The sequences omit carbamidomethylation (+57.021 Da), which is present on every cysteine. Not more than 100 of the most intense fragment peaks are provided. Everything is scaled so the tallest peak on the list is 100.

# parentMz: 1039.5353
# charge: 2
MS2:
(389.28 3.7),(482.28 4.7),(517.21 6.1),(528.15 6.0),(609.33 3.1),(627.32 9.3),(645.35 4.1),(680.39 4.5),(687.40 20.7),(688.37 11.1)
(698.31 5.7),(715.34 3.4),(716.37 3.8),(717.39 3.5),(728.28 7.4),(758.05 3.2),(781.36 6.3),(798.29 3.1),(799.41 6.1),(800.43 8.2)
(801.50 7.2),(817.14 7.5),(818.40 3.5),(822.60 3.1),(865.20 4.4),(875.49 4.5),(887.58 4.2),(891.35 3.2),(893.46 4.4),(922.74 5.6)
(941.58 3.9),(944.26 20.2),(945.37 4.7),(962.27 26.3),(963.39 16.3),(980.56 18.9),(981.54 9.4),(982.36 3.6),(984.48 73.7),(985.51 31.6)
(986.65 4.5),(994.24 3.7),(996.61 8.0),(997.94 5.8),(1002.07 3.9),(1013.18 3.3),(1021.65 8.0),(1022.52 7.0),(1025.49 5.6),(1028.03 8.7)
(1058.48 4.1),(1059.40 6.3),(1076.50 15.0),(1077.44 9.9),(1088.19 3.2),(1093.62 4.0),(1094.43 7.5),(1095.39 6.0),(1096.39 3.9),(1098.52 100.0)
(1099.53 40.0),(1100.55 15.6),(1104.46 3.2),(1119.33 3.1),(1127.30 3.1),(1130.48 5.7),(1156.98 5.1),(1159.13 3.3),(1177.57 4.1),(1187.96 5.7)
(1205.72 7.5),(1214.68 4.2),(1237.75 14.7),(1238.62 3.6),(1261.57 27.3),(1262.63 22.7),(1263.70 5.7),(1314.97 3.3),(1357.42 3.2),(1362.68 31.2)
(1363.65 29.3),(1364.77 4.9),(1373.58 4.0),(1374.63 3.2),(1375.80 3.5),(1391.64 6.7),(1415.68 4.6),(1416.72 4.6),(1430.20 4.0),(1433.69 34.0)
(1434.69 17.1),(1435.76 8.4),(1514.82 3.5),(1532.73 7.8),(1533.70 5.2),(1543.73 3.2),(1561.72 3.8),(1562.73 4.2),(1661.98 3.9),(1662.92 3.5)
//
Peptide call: SESIEVATYNPSLGLQLEK [99%]
Elemental formula: C91H148N22O33 | Theoretical neutral mass: 2077.0579 Da | Intensity explained: 65% | Protein match: G-protein coupled receptors family 3 profile domain-containing protein (A0A8W8K3N8) | Stretches of unproven order: S1-E5, G14-L15, Q16-K19
Peak assignments: y4+ (517.21) | y6+ +GL (687.40) | y7+ +L (800.43) | y8+ +S (887.58) | y9+ +P (984.48) | y10+ +N (1098.52) | y11+ +Y (1261.57) | y12+ +T (1362.68) | y13+ +A (1433.69) | y14+ +V (1532.73) | b6+ (645.35) | b7+ +A (716.37) | b9+ +TY (980.56) | b10+ +N (1094.43) | b13+ +PSL (1391.64) | b15+ +GL (1561.72) | y13-H2O+ (1415.68) | y13-NH3+ (1416.72) | y14-H2O+ (1514.82) | b5-H2O+ (528.15) | b6-H2O+ (627.32) | b7-H2O+ (698.31) | b8-H2O+ (799.41) | b9-H2O+ (962.27) | b10-H2O+ (1076.50) | b13-H2O+ (1373.58) | b15-H2O+ (1543.73) | y6+ isotope (688.37) | b9-H2O+ isotope (963.39) | b9+ isotope (981.54) | y9+ isotope (985.51) | b10+ isotope (1095.39) | y10+ isotope (1099.53) | y11+ isotope (1262.63) | y12+ isotope (1363.65) | y13+ isotope (1434.69) | b15+ isotope (1562.73)

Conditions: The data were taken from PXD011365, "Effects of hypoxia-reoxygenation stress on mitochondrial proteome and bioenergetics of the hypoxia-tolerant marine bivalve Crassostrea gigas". The origin of the sample is Magallana gigas. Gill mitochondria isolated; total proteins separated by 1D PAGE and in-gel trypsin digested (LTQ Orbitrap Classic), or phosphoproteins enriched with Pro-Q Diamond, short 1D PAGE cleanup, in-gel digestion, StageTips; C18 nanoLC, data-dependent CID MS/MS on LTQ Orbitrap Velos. The sample: material: gill mitochondria; extract: phosphoprotein-enriched mitochondrial proteins. Digested with trypsin. Low-resolution MS/MS; allow 0.5 m/z on fragment masses.